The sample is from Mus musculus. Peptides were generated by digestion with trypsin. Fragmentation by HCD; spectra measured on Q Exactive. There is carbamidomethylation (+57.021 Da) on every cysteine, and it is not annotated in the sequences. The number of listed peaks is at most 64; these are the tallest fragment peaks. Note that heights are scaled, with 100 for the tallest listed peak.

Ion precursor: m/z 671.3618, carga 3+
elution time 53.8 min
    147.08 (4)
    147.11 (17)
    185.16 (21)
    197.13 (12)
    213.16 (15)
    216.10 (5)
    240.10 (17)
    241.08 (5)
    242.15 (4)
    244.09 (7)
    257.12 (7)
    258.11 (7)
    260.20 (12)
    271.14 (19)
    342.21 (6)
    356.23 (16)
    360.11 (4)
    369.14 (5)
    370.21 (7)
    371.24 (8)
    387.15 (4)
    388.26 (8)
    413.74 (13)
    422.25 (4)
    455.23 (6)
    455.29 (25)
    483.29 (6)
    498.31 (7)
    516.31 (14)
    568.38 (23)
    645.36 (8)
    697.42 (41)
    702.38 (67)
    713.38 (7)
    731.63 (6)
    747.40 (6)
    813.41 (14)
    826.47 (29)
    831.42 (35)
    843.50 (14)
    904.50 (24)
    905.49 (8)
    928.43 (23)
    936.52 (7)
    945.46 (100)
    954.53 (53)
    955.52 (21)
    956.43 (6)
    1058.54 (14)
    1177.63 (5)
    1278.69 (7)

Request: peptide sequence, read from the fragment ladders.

The precursor has m/z 671.3618 and charge 3+, which gives a neutral mass of 2011.064 Da.

y ladder (C-terminus first), start = water + proton (19.018):
y1 147.11: +128.09 = K
y2 260.20: +113.09 = L/I
y3 388.26: +128.06 = Q
y4 516.31: +128.05 = Q
y5 645.36: +129.05 = E
y6 702.38: +57.02 = G
y7 831.42: +129.04 = E
y8 945.46: +114.04 = N
y9 1058.54: +113.08 = L/I
Gap from the last y ion to MH+: 953.53 = residues not identified by this step

b series, read from the N-terminus, starting from a proton (1.007):
b? 356.23: +355.22 = residues not identified by this step
b? 455.29: +99.06 = V
b? 568.38: +113.09 = L/I
b? 697.42: +129.04 = E
b? 826.47: +129.05 = E
b? 954.53: +128.06 = Q

Putting the steps together: (355.22 Da)VLEEQLNEGEQQLK. This is not a full sequence. Leu and Ile weigh the same, so both are written L.

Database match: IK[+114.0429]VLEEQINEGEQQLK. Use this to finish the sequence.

The gap of 355.22 is IK[+114.0429], calculated 355.222.
The whole peptide comes to 2011.059 Da, against 2011.064 measured.

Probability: 99%
Peak identities: y1 = 147.11, internal-VL-CO = 185.16, internal-VL = 213.16, internal-NE-CO = 216.10, internal-EQ-H2O = 240.10, internal-QI = 242.15, internal-NE = 244.09, internal-QQ = 257.12, internal-EQ = 258.11, y2 = 260.20, internal-K[+114.0429]V = 342.21, b2 = 356.23, internal-EEQ-H2O = 369.14, internal-QQL = 370.21, internal-EEQ = 387.15, y3 = 388.26, b6++ = 413.74, b3 = 455.29, y4-H2O = 498.31, y4 = 516.31, b4 = 568.38, y5 = 645.36, b5 = 697.42, y6 = 702.38, y7-H2O = 813.41, b6 = 826.47, y7 = 831.42, y8-NH3 = 928.43, b7-H2O = 936.52, y8 = 945.46, b7 = 954.53, y9 = 1058.54